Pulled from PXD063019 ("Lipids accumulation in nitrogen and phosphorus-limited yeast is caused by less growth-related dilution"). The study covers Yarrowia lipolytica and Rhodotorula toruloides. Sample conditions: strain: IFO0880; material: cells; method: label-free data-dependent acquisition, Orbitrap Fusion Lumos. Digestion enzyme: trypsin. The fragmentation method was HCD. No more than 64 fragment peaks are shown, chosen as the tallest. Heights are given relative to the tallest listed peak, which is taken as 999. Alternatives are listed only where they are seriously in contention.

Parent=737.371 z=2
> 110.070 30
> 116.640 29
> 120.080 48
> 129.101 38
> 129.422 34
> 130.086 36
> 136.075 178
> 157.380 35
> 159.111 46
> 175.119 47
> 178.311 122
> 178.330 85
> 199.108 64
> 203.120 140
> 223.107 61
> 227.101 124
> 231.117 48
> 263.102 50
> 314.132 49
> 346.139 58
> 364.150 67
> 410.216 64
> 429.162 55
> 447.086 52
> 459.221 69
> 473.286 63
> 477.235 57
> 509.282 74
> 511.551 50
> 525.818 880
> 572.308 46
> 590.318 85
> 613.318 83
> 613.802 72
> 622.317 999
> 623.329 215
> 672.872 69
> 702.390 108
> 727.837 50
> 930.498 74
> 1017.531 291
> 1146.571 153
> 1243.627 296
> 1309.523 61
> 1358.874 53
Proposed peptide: MVPESDLTQGQLR
Probability: 99%
Backbone bonds with an ion: 7 of 12 | From protein: Cytochrome c oxidase subunit 2 (FGENESH: predicted gene_4.2, A0A0K3CCV0) | Position in protein: 111-123 | Protein's organism: Rhodotorula toruloides | Measured neutral mass: 1472.727 Da
Peaks accounted for:
> 110.070 30 (?)
> 116.640 29 (?)
> 120.080 48 (?)
> 129.101 38 (?)
> 129.422 34 (?)
> 130.086 36 (?)
> 136.075 178 (?)
> 157.380 35 (?)
> 159.111 46 (?)
> 175.119 47 (y1)
> 178.311 122 (?)
> 178.330 85 (?)
> 199.108 64 (internal PE-CO)
> 203.120 140 (a2)
> 223.107 61 (?)
> 227.101 124 (internal PE)
> 231.117 48 (b2)
> 263.102 50 (?)
> 314.132 49 (internal PES)
> 346.139 58 (?)
> 364.150 67 (?)
> 410.216 64 (?)
> 429.162 55 (internal PESD)
> 447.086 52 (?)
> 459.221 69 (?)
> 473.286 63 (y4)
> 477.235 57 (?)
> 509.282 74 (?)
> 511.551 50 (?)
> 525.818 880 (?)
> 572.308 46 (?)
> 590.318 85 (?)
> 613.318 83 (y11-H2O^2+)
> 613.802 72 (y11-NH3^2+)
> 622.317 999 (y11^2+)
> 623.329 215 (?)
> 672.872 69 (?)
> 702.390 108 (y6)
> 727.837 50 (?)
> 930.498 74 (y8)
> 1017.531 291 (y9)
> 1146.571 153 (y10)
> 1243.627 296 (y11)
> 1309.523 61 (?)
> 1358.874 53 (?)